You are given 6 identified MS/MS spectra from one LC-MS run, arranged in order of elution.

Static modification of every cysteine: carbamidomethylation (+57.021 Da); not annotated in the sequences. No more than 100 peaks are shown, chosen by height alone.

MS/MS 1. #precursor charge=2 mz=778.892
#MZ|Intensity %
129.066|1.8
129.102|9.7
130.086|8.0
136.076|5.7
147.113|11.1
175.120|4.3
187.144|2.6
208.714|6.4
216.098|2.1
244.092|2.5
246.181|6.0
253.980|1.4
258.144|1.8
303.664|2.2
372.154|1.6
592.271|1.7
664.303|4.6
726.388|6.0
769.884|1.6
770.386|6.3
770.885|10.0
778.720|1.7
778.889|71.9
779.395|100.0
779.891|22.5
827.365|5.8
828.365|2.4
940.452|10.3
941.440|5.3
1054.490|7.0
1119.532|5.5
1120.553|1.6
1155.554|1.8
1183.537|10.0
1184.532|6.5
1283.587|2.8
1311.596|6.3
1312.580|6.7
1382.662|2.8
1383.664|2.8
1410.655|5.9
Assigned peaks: y1 = 147.113; y2 = 246.181; b2 = 216.098; b5 = 664.303; b6 = 827.365; b7 = 940.452; b8 = 1054.490; b9 = 1183.537; b9(2+) = 592.271; b10 = 1311.596; b11 = 1410.655; y1-H2O = 129.102; y1-NH3 = 130.086; a11 = 1382.662; parent-H2O(2+) = 769.884; parent(2+) = 778.889; int(NE) = 244.092; imm. Y = 136.076; parent(2+) iso1 = 779.395; parent(2+) iso2 = 779.891; b6 iso1 = 828.365; b9 iso1 = 1184.532; a11 iso1 = 1383.664
Best hit: SQREYYLNEQVK, very strong

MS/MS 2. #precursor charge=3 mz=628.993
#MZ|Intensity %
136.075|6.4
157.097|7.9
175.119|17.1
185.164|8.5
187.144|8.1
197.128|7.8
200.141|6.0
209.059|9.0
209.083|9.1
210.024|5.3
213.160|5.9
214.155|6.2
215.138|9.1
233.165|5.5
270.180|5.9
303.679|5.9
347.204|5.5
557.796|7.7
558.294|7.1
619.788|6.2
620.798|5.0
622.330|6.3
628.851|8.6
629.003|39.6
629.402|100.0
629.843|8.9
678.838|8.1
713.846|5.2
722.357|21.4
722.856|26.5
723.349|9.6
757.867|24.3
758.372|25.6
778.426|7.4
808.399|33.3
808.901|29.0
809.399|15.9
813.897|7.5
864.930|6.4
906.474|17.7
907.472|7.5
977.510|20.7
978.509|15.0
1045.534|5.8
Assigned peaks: y1 = 175.119; y6 = 622.330; y8 = 778.426; y9 = 906.474; y10 = 977.510; y11(2+) = 557.796; y14(2+) = 678.838; y15(2+) = 722.357; y16(2+) = 757.867; y17(2+) = 808.399; y18(2+) = 864.930; b2 = 157.097; b3 = 270.180; y15-NH3(2+) = 713.846; int(VI-CO) = 185.164; int(IT-CO) = 187.144; int(IT-H2O) = 197.128; int(VI) = 213.160; int(IT) = 215.138; y11(2+) iso1 = 558.294; y15(2+) iso1 = 722.856; y16(2+) iso1 = 758.372; y17(2+) iso1 = 808.901; y17(2+) iso2 = 809.399; y9 iso1 = 907.472; y10 iso1 = 978.509
Best hit: GVITASAGNHAQGVAFSAAR, very strong

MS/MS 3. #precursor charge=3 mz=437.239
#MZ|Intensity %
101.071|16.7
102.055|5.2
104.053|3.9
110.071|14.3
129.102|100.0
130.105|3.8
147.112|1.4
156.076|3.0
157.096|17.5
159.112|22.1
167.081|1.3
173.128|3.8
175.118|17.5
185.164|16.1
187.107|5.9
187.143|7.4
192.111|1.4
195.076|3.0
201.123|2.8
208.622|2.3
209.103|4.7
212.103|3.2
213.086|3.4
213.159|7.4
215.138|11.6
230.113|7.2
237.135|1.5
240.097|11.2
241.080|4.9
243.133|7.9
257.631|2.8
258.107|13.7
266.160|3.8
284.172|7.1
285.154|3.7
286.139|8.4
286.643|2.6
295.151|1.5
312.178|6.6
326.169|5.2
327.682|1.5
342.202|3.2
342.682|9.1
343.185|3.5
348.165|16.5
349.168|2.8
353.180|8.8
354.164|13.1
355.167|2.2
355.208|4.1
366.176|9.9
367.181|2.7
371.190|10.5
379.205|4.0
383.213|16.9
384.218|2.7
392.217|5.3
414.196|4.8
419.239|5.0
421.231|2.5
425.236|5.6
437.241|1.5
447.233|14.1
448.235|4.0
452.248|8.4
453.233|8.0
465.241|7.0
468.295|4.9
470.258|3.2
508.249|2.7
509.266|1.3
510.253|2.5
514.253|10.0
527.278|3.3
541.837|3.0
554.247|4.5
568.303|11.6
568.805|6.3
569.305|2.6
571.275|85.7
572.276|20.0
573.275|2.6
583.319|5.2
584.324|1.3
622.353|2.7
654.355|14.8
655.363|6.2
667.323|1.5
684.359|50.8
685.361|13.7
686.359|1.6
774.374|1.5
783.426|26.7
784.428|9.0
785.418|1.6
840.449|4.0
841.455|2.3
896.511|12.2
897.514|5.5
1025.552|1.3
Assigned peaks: y1 = 175.118; y2 = 312.178; y3 = 383.213; y3(2+) = 192.111; y4 = 514.253; y4(2+) = 257.631; y5 = 571.275; y5(2+) = 286.139; y6 = 684.359; y6(2+) = 342.682; y7 = 783.426; y7(2+) = 392.217; y8 = 896.511; y9 = 1025.552; b2 = 157.096; b3 = 285.154; b4 = 414.196; b5 = 527.278; b11(2+) = 568.303; y2-NH3 = 295.151; y5-NH3 = 554.247; b5-H2O = 509.266; b5-NH3 = 510.253; a2 = 129.102; parent(3+) = 437.241; int(IV-CO) = 185.164; int(AH) = 209.103; int(IV) = 213.159; int(EI-CO) = 215.138; int(QE-CO) = 230.113; int(QE-H2O) = 240.097; int(EI) = 243.133; int(QE) = 258.107; int(EIV) = 342.202; int(QEI-H2O) = 353.180; int(QEI) = 371.190; int(VQEI) = 470.258; imm. Q = 101.071; imm. E = 102.055; imm. M = 104.053; imm. H = 110.071; a2 iso1 = 130.105; y5(2+) iso1 = 286.643; y6(2+) iso1 = 343.185; y3 iso1 = 384.218; b11(2+) iso1 = 568.805; b11(2+) iso2 = 569.305; y5 iso1 = 572.276; y5 iso2 = 573.275; y6 iso1 = 685.361; y6 iso2 = 686.359; y7 iso1 = 784.428; y8 iso1 = 897.514
Best hit: GVQEIVIGMAHR, very strong
Likely also present: EVHVPETISVADLAHK (4+, m/z 436.99): y1 = 147.112; y2 = 284.172; y3 = 355.208; b3 = 366.176; b4 = 465.241; y5 = 583.319; y6 = 654.355; y8 = 840.449

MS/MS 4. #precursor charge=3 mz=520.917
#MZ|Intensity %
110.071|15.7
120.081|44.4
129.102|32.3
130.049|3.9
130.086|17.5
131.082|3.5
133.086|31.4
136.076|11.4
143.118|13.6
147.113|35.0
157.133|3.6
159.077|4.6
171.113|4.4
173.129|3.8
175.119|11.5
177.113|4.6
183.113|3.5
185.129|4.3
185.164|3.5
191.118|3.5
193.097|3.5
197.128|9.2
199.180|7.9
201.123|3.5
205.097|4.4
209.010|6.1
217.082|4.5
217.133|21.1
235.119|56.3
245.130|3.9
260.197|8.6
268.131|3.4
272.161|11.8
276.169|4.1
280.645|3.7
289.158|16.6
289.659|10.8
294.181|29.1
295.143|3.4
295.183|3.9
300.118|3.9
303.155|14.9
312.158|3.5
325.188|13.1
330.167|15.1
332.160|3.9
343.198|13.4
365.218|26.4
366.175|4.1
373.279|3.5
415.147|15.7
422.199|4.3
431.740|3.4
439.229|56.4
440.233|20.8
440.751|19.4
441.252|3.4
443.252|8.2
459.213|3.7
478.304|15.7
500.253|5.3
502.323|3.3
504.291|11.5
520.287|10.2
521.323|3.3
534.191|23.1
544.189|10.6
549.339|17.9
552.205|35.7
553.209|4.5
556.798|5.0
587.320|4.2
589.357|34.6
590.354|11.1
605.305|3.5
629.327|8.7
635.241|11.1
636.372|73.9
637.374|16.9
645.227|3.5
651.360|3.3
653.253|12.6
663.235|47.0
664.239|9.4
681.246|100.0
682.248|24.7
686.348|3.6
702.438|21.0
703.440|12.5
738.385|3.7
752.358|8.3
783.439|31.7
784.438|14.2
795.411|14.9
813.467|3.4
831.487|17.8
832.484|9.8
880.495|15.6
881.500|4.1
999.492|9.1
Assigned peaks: y1 = 147.113; y2 = 294.181; y3 = 365.218; y3(2+) = 183.113; y4 = 478.304; y5 = 549.339; y6 = 636.372; y7 = 783.439; y8 = 880.495; y8(2+) = 440.751; b2 = 235.119; b5 = 552.205; b6 = 681.246; y1-H2O = 129.102; y1-NH3 = 130.086; y2-H2O = 276.169; y8-H2O(2+) = 431.740; b5-H2O = 534.191; b6-H2O = 663.235; a6 = 653.253; int(SA-CO) = 131.082; int(AL-CO) = 157.133; int(SA) = 159.077; int(AL) = 185.129; int(PF-CO) = 217.133; int(PF) = 245.130; int(SAL) = 272.161; int(PSD) = 300.118; int(PFS) = 332.160; int(SALA) = 343.198; int(PSDD) = 415.147; int(PSDDE) = 544.189; int(PFSALA) = 587.320; imm. H = 110.071; imm. F = 120.081; y2 iso1 = 295.183; y8(2+) iso1 = 441.252; b5 iso1 = 553.209; y6 iso1 = 637.374; b6-H2O iso1 = 664.239; b6 iso1 = 682.248; y7 iso1 = 784.438; y8 iso1 = 881.500
Best hit: HPSDDEPFSALAFK, very strong

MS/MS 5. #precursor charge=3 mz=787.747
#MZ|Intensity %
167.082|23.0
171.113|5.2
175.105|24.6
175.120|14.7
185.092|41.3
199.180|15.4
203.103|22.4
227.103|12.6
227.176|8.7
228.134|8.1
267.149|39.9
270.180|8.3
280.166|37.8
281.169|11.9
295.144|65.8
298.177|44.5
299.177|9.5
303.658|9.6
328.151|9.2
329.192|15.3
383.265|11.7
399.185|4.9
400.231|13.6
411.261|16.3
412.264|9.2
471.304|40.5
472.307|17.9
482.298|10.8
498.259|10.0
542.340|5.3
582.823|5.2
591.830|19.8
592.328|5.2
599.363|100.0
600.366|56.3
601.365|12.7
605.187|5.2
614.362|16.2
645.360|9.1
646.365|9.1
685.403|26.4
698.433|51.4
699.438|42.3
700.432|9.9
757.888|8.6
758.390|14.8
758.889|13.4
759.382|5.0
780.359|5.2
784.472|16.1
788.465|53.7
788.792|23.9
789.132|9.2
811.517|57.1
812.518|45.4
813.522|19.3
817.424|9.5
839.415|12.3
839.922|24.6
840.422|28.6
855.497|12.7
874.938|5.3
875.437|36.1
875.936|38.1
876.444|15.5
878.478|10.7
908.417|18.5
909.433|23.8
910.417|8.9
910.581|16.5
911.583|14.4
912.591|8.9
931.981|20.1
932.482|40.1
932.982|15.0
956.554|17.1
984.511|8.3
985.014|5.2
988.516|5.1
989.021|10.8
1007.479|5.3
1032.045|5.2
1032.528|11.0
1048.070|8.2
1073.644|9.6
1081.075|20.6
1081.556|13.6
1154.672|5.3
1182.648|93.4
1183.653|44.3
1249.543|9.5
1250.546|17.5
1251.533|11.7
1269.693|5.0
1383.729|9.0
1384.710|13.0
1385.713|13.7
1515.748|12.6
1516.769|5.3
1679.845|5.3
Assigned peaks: y1 = 175.120; y4 = 471.304; y5 = 542.340; y6 = 599.363; y7 = 698.433; y8 = 811.517; y9 = 910.581; y13 = 1383.729; y14(2+) = 757.888; y15(2+) = 839.415; y16(2+) = 874.938; b2 = 203.103; b2-H2O = 185.092; a2 = 175.105; int(VGA) = 228.134; int(LVG) = 270.180; int(PSI-H2O) = 280.166; int(PSI) = 298.177; int(PSII) = 411.261; int(PSIIA) = 482.298; int(PSIIAY) = 645.360; int(PSI-H2O) iso1 = 281.169; int(PSI) iso1 = 299.177; int(PSII) iso1 = 412.264; y4 iso1 = 472.307; y6 iso1 = 600.366; y6 iso2 = 601.365; y7 iso1 = 699.438; y14(2+) iso1 = 758.390; y14(2+) iso2 = 758.889; y8 iso1 = 812.518; y8 iso2 = 813.522; y15(2+) iso1 = 839.922; y15(2+) iso2 = 840.422; y9 iso1 = 911.583; y9 iso2 = 912.591
Best hit: TTPSIIAYMDDNEVLVGAPAKR, very strong

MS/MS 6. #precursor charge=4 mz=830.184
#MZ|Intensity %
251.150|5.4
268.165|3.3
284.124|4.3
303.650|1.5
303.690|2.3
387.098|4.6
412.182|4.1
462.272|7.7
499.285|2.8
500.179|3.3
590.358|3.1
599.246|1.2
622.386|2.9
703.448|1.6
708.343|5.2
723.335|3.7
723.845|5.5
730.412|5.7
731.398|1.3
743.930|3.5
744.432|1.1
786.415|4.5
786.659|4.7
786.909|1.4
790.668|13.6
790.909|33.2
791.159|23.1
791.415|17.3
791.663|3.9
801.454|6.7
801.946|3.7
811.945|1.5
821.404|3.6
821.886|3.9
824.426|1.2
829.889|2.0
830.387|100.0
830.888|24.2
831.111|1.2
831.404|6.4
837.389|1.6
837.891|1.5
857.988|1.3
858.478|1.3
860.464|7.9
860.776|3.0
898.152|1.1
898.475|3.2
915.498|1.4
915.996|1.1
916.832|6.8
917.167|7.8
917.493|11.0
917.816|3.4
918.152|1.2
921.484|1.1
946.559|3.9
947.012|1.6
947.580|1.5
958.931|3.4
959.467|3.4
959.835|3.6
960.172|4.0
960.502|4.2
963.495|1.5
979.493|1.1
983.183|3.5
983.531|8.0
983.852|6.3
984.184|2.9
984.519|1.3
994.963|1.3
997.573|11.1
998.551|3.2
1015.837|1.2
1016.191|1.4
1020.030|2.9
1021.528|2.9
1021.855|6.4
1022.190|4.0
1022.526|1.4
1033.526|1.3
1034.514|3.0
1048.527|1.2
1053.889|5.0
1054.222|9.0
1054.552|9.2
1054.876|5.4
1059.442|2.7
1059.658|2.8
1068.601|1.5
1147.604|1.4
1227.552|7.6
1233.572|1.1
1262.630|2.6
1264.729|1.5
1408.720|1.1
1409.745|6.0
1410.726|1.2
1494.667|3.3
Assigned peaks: y4 = 462.272; y5 = 590.358; y6 = 703.448; y8 = 946.559; y9 = 1059.658; y11(2+) = 622.386; y14(2+) = 743.930; y15(2+) = 801.454; y16(2+) = 857.988; y17(2+) = 915.498; y26(3+) = 916.832; y28(3+) = 983.183; y29(3+) = 1021.528; y30(3+) = 1053.889; b8-NH3 = 723.335; y14(2+) iso1 = 744.432; y17(2+) iso1 = 915.996; y26(3+) iso1 = 917.167; y26(3+) iso2 = 917.493; y29(3+) iso1 = 1021.855; y29(3+) iso2 = 1022.190; y29(3+) iso3 = 1022.526; y30(3+) iso1 = 1054.222; y30(3+) iso2 = 1054.552
Best hit: SAPDAQGLSYRDAGVDIDAGDALIDKIKPFAK, very strong

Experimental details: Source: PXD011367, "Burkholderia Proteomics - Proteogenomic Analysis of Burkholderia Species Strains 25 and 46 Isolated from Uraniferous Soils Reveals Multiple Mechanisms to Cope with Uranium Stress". Sample origin: Burkholderia sp. H5.7(2011). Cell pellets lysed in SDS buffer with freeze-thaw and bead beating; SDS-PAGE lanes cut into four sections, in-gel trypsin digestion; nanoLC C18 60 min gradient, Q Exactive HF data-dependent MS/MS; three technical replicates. Experimental condition: strain: SRS-46; genome: SAMN08567954; material: cells; treatment: uranyl nitrate; dose: 1000 µM uranium; time: 1 day; medium: 4 M medium with 0.04% yeast extract. Protease: trypsin.